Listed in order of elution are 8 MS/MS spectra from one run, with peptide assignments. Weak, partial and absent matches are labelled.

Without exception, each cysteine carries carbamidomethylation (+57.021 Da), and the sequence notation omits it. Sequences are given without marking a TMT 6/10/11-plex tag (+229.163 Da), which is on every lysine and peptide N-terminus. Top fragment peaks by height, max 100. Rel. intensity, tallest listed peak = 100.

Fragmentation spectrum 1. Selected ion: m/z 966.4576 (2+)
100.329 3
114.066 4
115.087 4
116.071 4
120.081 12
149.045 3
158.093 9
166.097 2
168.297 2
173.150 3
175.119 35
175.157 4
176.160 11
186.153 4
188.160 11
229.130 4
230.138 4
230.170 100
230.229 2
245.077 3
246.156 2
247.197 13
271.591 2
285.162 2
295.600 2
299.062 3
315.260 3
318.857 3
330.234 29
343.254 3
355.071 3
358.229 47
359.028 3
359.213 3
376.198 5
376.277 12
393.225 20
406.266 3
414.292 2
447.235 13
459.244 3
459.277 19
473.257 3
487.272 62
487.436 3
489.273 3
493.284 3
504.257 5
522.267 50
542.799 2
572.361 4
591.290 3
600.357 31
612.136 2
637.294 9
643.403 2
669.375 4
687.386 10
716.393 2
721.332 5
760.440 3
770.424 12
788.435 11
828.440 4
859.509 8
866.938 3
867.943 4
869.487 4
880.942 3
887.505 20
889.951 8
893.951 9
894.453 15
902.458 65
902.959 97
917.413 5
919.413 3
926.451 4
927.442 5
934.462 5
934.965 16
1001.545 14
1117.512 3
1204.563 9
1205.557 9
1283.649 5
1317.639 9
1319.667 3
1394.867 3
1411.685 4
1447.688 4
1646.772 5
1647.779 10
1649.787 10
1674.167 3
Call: QELSTVNM(ox)M(ox)DEFAR
Confidence: 0.99
Molecular formula: C77[13C]4H131N20[15N]O29S2 | Cleavages seen: 12 of 13 | Neutral mass: 1930.901 Da
Peak labels: 120.081 [immonium F] | 158.093 [y1-NH3] | 175.119 [y1] | 229.130 [y2-NH3] | 230.170 [cleaved tag] | 245.077 [int. DE] | 246.156 [y2] | 330.234 [a1] | 358.229 [b1] | 376.198 [y3-NH3] | 393.225 [y3] | 459.277 [a2] | 487.272 [b2] | 504.257 [y4-H2O] | 522.267 [y4] | 572.361 [a3] | 600.357 [b3] | 637.294 [y5] | 669.375 [b4-H2O] | 687.386 [b4] | 760.440 [a5] | 770.424 [b5-H2O] | 788.435 [b5] | 859.509 [a6] | 869.487 [b6-H2O] | 887.505 [b6] | 934.462 [p-CH4SO^2] | 1001.545 [b7]

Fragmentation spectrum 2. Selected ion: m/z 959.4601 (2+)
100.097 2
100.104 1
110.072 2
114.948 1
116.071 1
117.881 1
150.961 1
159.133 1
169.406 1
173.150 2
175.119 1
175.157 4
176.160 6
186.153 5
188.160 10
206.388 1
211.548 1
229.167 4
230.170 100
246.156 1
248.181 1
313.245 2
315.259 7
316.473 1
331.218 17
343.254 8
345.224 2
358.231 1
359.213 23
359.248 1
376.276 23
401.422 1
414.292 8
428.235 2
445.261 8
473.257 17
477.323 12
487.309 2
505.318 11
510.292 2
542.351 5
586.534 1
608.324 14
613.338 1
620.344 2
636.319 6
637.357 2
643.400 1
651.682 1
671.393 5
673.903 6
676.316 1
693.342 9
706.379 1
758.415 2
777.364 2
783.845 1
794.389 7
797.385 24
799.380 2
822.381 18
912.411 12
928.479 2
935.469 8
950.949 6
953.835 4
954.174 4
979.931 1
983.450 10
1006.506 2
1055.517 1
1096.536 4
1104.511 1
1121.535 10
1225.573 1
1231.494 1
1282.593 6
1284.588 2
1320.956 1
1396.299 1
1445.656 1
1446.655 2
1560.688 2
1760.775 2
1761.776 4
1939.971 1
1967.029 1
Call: ENYGELADCCTK
Confidence: 0.99
Molecular formula: C74[13C]8H130N18[15N]2O28S2 | Cleavages seen: 11 of 11 | Neutral mass: 1916.906 Da
Peak labels: 230.170 [cleaved tag] | 331.218 [a1] | 359.213 [b1] | 359.248 [y1-NH3] | 376.276 [y1] | 445.261 [a2] | 473.257 [b2] | 477.323 [y2] | 608.324 [a3] | 636.319 [b3] | 637.357 [y3] | 676.316 [b4-NH3] | 693.342 [b4] | 794.389 [a5] | 797.385 [y4] | 822.381 [b5] | 912.411 [y5] | 935.469 [b6] | 950.949 [p-NH3^2] | 983.450 [y6] | 1006.506 [b7] | 1096.536 [y7] | 1104.511 [b8-NH3] | 1121.535 [b8] | 1225.573 [y8] | 1282.593 [y9] | 1445.656 [y10] | 1446.655 [y10 iso1]

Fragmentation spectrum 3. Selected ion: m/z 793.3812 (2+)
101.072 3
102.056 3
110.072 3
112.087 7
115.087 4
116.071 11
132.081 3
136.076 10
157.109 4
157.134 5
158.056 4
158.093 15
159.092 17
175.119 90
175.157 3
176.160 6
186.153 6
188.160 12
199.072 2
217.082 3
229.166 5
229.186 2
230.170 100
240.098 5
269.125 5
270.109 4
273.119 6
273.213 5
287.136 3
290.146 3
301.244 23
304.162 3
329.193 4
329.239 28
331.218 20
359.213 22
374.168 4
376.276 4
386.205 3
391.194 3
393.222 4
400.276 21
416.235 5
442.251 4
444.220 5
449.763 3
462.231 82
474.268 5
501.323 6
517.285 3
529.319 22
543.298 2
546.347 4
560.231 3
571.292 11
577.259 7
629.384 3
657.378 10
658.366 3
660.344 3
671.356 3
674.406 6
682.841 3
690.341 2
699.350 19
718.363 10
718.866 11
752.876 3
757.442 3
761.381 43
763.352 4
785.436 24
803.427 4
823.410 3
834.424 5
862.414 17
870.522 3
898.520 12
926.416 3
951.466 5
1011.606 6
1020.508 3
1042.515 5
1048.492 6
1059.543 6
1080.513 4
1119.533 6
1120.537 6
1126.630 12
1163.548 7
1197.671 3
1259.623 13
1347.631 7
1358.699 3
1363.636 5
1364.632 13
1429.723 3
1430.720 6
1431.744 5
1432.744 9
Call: EM(ox)EQYWAIDR
Confidence: 0.99
Molecular formula: C67[13C]4H105N16[15N]O22S | Cleavages seen: 8 of 9 | Neutral mass: 1584.748 Da
Peak labels: 101.072 [immonium Q] | 102.056 [immonium E] | 112.087 [immonium R-NH3] | 136.076 [immonium Y] | 157.109 [y1-H2O] | 158.093 [y1-NH3] | 159.092 [immonium W] | 175.119 [y1] | 230.170 [cleaved tag] | 273.119 [y2-NH3] | 290.146 [y2] | 331.218 [a1] | 359.213 [b1] | 386.205 [y3-NH3] | 442.251 [b2-CH4SO] | 474.268 [y4] | 571.292 [b3-CH4SO] | 660.344 [y5] | 699.350 [b4-CH4SO] | 761.381 [p-CH4SO^2] | 763.352 [b4] | 823.410 [y6] | 862.414 [b5-CH4SO] | 926.416 [b5] | 951.466 [y7] | 1048.492 [b6-CH4SO] | 1080.513 [y8] | 1119.533 [b7-CH4SO] | 1120.537 [b7-CH4SO iso1] | 1163.548 [y9-CH4SO]

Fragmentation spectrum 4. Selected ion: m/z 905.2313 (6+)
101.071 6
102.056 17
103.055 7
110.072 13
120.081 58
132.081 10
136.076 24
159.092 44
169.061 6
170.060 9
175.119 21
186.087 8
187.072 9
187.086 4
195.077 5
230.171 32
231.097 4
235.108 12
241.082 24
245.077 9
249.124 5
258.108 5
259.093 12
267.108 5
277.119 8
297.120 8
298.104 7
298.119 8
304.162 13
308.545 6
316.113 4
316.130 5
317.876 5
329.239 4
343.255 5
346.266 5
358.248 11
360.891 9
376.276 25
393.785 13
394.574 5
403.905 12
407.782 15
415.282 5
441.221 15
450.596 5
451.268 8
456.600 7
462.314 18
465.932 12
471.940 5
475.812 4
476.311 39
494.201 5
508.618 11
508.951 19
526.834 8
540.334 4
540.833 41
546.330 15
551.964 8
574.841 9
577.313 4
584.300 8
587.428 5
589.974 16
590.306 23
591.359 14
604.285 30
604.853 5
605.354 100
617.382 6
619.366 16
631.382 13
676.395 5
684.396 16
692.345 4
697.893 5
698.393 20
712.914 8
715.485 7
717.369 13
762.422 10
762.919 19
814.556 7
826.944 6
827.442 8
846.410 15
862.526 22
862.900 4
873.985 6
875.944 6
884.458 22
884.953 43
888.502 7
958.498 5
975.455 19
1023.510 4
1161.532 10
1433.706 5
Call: KQVHEEWEEDFEEGQEYYEREEGYDEGEEEWEEIYHER
Confidence: 0.99
Molecular formula: C233[13C]8H331N55[15N]2O87 | Cleavages seen: 18 of 37 | Neutral mass: 5425.344 Da
Peak labels: 101.071 [immonium Q] | 102.056 [immonium E] | 110.072 [immonium H] | 120.081 [immonium F] | 136.076 [immonium Y] | 159.092 [immonium W] | 169.061 [int. EG-H2O] | 175.119 [y1] | 186.087 [int. GQ] | 187.072 [int. EG] | 230.171 [cleaved tag] | 231.097 [int. EE-CO] | 241.082 [int. EE-H2O] | 245.077 [int. ED] | 249.124 [int. FE-CO] | 258.108 [int. QE] | 259.093 [int. EE] | 267.108 [int. HE] | 277.119 [int. FE] | 298.104 [int. EEG-H2O] | 298.119 [int. EW-H2O] | 304.162 [y2] | 316.113 [int. EEG] | 316.130 [int. EW] | 317.876 [b4^3] | 358.248 [b2^2] | 360.891 [b5^3] | 403.905 [b6^3] | 407.782 [b3^2] | 441.221 [y3] | 465.932 [b7^3] | 476.311 [b4^2] | 508.951 [b8^3] | 540.833 [b5^2] | 551.964 [b9^3] | 587.428 [b1] | 590.306 [b10^3] | 604.285 [y4] | 605.354 [b6^2] | 698.393 [b7^2] | 715.485 [b2] | 717.369 [y5] | 762.919 [b8^2] | 814.556 [b3] | 827.442 [b9^2] | 846.410 [y6] | 875.944 [b10-H2O^2] | 884.953 [b10^2] | 975.455 [y7] | 1161.532 [y8]

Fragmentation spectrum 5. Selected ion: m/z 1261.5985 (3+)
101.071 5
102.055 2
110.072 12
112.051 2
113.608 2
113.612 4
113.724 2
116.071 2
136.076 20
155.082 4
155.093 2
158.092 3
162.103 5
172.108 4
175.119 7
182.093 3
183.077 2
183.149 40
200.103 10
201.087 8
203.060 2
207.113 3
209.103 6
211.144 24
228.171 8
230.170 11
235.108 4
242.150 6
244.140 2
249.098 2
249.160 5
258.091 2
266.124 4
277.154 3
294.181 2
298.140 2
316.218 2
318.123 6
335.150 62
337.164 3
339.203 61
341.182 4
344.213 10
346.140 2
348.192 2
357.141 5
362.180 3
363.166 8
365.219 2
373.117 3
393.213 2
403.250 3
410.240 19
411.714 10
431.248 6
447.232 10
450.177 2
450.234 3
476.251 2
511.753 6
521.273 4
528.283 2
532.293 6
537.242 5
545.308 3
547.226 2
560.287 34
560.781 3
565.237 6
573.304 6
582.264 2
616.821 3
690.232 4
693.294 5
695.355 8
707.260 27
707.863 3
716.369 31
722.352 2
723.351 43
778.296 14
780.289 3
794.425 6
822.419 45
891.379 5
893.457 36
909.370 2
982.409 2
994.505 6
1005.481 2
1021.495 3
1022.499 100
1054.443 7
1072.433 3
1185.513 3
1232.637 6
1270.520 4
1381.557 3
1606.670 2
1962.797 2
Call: NSEYVAEPIQAYIIPSGDAHQSEYIAPCDCR
Confidence: 0.99
Molecular formula: C161[13C]4H249N42[15N]O55S2 | Cleavages seen: 18 of 30 | Neutral mass: 3781.774 Da
Peak labels: 101.071 [immonium Q] | 102.055 [immonium E] | 110.072 [immonium H] | 136.076 [immonium Y] | 158.092 [y1-NH3] | 172.108 [int. QA-CO] | 175.119 [y1] | 183.077 [int. AE-H2O] | 183.149 [int. PI-CO] | 200.103 [int. QA] | 201.087 [int. AE] | 207.113 [int. AY-CO] | 209.103 [int. AH] | 211.144 [int. PI] | 230.170 [cleaved tag] | 235.108 [int. AY] | 242.150 [int. IQ] | 249.160 [int. YI-CO] | 258.091 [int. PC] | 266.124 [int. HQ] | 277.154 [int. YI] | 298.140 [int. AEP] | 316.218 [a1] | 318.123 [y2-NH3] | 335.150 [y2] | 337.164 [int. AHQ] | 339.203 [int. PIQ] | 344.213 [b1] | 348.192 [int. AYI] | 357.141 [int. PSGD] | 363.166 [int. QAY] | 373.117 [int. PCD] | 403.250 [a2] | 410.240 [int. PIQA] | 431.248 [b2] | 450.177 [y3] | 476.251 [int. IQAY] | 532.293 [a3] | 560.287 [b3] | 565.237 [int. PSGDAH] | 573.304 [int. PIQAY] | 690.232 [y5-NH3] | 695.355 [a4] | 707.260 [y5] | 723.351 [b4] | 778.296 [y6] | 794.425 [a5] | 822.419 [b5] | 891.379 [y7] | 893.457 [b6] | 994.505 [a7] | 1005.481 [b7-NH3] | 1022.499 [b7] | 1054.443 [y8] | 1232.637 [b9] | 1270.520 [y10] | 1381.557 [y11-NH3] | 1606.670 [y13] | 1962.797 [y17]

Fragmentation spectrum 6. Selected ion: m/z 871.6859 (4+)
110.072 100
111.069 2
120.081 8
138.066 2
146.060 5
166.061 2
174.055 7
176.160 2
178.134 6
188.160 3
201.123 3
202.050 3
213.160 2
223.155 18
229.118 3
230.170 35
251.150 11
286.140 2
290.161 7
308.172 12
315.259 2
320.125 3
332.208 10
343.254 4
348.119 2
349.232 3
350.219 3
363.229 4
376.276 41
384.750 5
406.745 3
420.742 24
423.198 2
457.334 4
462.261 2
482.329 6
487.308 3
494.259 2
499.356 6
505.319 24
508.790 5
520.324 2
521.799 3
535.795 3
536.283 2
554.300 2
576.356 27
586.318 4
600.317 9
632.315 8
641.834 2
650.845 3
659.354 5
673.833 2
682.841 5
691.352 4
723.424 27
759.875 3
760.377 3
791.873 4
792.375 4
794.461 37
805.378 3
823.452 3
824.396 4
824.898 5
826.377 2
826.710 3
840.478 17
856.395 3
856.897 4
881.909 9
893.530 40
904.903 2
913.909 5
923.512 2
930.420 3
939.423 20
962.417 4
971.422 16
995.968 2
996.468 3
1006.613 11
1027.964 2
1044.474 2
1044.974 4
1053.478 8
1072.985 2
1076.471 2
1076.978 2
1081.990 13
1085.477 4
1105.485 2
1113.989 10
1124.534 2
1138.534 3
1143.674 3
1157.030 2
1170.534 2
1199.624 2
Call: unassigned
Neutral mass: 3482.714 Da

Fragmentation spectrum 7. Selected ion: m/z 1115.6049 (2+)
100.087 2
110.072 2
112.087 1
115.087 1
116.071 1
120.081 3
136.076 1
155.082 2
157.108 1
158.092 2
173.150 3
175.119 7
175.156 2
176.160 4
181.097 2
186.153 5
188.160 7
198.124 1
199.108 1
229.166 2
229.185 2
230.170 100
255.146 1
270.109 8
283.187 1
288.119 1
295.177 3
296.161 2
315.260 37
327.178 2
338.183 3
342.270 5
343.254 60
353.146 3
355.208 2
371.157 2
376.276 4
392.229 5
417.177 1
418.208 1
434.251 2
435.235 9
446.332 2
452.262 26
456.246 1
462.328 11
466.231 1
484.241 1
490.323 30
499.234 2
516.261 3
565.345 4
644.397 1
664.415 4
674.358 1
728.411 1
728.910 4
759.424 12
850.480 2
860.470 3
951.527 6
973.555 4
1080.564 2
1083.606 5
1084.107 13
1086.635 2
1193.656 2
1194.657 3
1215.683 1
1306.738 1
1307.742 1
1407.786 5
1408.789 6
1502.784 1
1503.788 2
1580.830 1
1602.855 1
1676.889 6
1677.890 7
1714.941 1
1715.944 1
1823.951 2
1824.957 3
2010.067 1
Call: IFPGDTILETGEVIPPM(ox)R
Confidence: 0.99
Molecular formula: C98[13C]4H165N22[15N]O30S | Cleavages seen: 11 of 17 | Neutral mass: 2229.195 Da
Peak labels: 112.087 [immonium R-NH3] | 120.081 [immonium F] | 157.108 [y1-H2O] | 158.092 [y1-NH3] | 175.119 [y1] | 230.170 [cleaved tag] | 270.109 [int. PGD] | 288.119 [int. ETG] | 315.260 [a1] | 343.254 [b1] | 355.208 [y3-CH4SO] | 371.157 [int. PGDT] | 417.177 [int. FPGD] | 452.262 [y4-CH4SO] | 462.328 [a2] | 484.241 [int. PGDTI] | 490.323 [b2] | 499.234 [y4-NH3] | 516.261 [y4] | 565.345 [y5-CH4SO] | 644.397 [b4] | 664.415 [y6-CH4SO] | 728.411 [y6] | 759.424 [b5] | 850.480 [y8-CH4SO] | 860.470 [b6] | 951.527 [y9-CH4SO] | 973.555 [b7] | 1080.564 [y10-CH4SO] | 1083.606 [p-CH4SO^2] | 1084.107 [p-CH4SO^2 iso1] | 1086.635 [b8] | 1193.656 [y11-CH4SO] | 1194.657 [y11-CH4SO iso1] | 1215.683 [b9] | 1306.738 [y12-CH4SO] | 1307.742 [y12-CH4SO iso1] | 1407.786 [y13-CH4SO] | 1408.789 [y13-CH4SO iso1] | 1502.784 [b12] | 1503.788 [b12 iso1] | 1676.889 [y16-CH4SO] | 1677.890 [y16-CH4SO iso1] | 1714.941 [b14] | 1715.944 [b14 iso1] | 1823.951 [y17-CH4SO] | 1824.957 [y17-CH4SO iso1]

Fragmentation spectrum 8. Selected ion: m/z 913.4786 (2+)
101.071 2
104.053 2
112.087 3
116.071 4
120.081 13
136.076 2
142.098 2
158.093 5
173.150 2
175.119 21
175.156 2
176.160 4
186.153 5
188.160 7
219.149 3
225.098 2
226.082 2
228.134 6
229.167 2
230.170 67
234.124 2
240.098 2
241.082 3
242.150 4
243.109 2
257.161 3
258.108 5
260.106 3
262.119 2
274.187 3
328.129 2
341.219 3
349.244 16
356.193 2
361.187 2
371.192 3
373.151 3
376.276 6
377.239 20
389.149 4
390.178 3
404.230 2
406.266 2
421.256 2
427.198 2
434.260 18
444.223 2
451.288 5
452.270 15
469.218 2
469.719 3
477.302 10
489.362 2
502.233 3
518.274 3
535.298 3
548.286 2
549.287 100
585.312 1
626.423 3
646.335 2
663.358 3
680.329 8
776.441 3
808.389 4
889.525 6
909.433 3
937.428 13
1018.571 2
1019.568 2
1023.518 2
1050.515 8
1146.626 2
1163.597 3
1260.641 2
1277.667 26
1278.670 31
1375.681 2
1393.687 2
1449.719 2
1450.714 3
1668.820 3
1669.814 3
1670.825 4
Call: FGDMQEIIQNFVR
Confidence: 0.99
Molecular formula: C79[13C]4H129N20[15N]O23S | Cleavages seen: 12 of 12 | Neutral mass: 1824.943 Da
Peak labels: 101.071 [immonium Q] | 104.053 [immonium M] | 112.087 [immonium R-NH3] | 120.081 [immonium F] | 158.093 [y1-NH3] | 175.119 [y1] | 230.170 [cleaved tag] | 234.124 [int. NF-CO] | 240.098 [int. QE-H2O] | 242.150 [int. IQ] | 243.109 [int. QN] | 257.161 [y2-NH3] | 258.108 [int. QE] | 260.106 [int. MQ] | 262.119 [int. NF] | 274.187 [y2] | 349.244 [a1] | 356.193 [int. IQN] | 361.187 [int. NFV] | 371.192 [int. QEI] | 377.239 [b1] | 389.149 [int. MQE] | 390.178 [int. QNF] | 404.230 [y3-NH3] | 406.266 [a2] | 421.256 [y3] | 434.260 [b2] | 502.233 [int. MQEI] | 518.274 [y4-NH3] | 535.298 [y4] | 549.287 [b3] | 646.335 [y5-NH3] | 663.358 [y5] | 680.329 [b4] | 776.441 [y6] | 808.389 [b5] | 889.525 [y7] | 909.433 [a6] | 937.428 [b6] | 1018.571 [y8] | 1019.568 [y8 iso1] | 1050.515 [b7] | 1146.626 [y9] | 1163.597 [b8] | 1260.641 [y10-NH3] | 1277.667 [y10] | 1278.670 [y10 iso1] | 1449.719 [y12] | 1450.714 [y12 iso1]

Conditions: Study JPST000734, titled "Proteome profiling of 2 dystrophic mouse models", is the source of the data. Biological source: Mus musculus. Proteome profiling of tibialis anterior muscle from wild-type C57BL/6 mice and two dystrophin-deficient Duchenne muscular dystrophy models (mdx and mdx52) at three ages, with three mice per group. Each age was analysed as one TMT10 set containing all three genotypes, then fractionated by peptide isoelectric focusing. Sample conditions: strain: C57BL/6 background; material: tibialis anterior muscle; health: mixed: healthy and Duchenne muscular dystrophy models; time: 80 weeks of age; multiplexed genotypes: wild type, mdx, mdx52 (3 mice each); fraction: IEF fraction 23. The protease used was trypsin. The spectra come from Q Exactive, and fragmentation was by HCD.